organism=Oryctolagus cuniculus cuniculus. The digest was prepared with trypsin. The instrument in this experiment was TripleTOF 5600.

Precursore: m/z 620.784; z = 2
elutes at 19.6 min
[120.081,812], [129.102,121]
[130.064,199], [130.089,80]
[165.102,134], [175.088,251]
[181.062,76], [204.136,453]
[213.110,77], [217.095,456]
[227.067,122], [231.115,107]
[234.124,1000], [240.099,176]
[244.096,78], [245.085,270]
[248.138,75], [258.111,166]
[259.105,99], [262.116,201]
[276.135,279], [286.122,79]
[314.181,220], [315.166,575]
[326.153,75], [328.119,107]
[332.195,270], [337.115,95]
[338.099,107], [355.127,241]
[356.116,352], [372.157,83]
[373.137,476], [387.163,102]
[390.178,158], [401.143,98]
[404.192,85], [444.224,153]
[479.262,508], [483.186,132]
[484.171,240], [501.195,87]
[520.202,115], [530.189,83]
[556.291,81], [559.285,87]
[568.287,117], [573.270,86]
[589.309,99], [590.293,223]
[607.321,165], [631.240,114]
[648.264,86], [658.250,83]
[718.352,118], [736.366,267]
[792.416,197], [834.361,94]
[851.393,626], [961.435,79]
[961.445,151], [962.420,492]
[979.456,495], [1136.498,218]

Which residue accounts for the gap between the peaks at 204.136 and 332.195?
The step is 128.059; glutamine (Q) has residue mass 128.059 and matches it.

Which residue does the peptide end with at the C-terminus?
It is lysine (K).

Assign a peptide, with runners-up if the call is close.
NFQDEQFQGK 99%

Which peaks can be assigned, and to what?
* 120.081 = immonium F
* 129.102 = y1-H2O
* 204.136 = y2
* 234.124 = a2
* 240.099 = int(EQ-H2O)
* 244.096 = int(QD)
* 248.138 = int(FQ-CO)
* 258.111 = int(EQ)
* 262.116 = b2
* 276.135 = int(FQ)
* 314.181 = y3-H2O
* 315.166 = y3-NH3
* 332.195 = y3
* 355.127 = int(QDE-H2O)
* 373.137 = int(QDE)
* 390.178 = b3
* 404.192 = int(QFQ)
* 479.262 = y4
* 501.195 = int(QDEQ)
* 520.202 = int(FQDE)
* 590.293 = y5-NH3
* 607.321 = y5
* 718.352 = y6-H2O
* 736.366 = y6
* 834.361 = y7-NH3
* 851.393 = y7
* 961.435 = y8-H2O
* 962.420 = y8-NH3
* 979.456 = y8

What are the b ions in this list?
b2 and b3.

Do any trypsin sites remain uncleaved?
None present.